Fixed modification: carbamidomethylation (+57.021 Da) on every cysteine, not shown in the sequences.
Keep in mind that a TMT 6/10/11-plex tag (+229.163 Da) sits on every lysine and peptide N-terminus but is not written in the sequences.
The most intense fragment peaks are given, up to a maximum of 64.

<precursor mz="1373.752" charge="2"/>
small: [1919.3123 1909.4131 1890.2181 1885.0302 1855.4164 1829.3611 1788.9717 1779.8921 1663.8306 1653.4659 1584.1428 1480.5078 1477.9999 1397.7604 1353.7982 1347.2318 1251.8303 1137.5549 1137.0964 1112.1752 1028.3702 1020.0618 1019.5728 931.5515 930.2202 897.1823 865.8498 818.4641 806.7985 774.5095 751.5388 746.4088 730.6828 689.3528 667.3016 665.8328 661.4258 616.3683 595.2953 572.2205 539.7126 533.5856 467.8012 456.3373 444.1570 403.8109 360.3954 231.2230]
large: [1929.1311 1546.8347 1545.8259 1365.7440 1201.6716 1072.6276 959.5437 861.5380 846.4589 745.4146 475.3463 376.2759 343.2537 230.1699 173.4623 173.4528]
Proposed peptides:
  LLCETLLEPGCQLESLWVK (very strong)
Mods: only the fixed ones | Molecular formula: C118[13C]8H206N26[15N]2O35S2 | Cleavages seen: 13 of 18 | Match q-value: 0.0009 | Taxon: Homo sapiens | Order not shown by the fragments: P9-E14
Peaks accounted for: b8 at 1201.67, b7 at 1072.63, y11 iso1 at 1546.83, b6 at 959.54, y11 at 1545.83, b5 at 846.46, tag ion at 230.17, y1 at 376.28, y2 at 475.35, b1 at 343.25, y5 at 861.54, b4 at 745.41, a5 at 818.46, a6 at 931.55, b3 at 616.37, b2 at 456.34, y3 at 661.43, y4 at 774.51, internal-EPGC at 444.16

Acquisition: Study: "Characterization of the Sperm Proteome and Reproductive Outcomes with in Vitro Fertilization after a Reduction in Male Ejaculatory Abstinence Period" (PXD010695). Origin (species): Homo sapiens. The sample: material: sperm from semen; clinical group: normal. Protease for the digest: trypsin. Instrument: Orbitrap Fusion, HCD.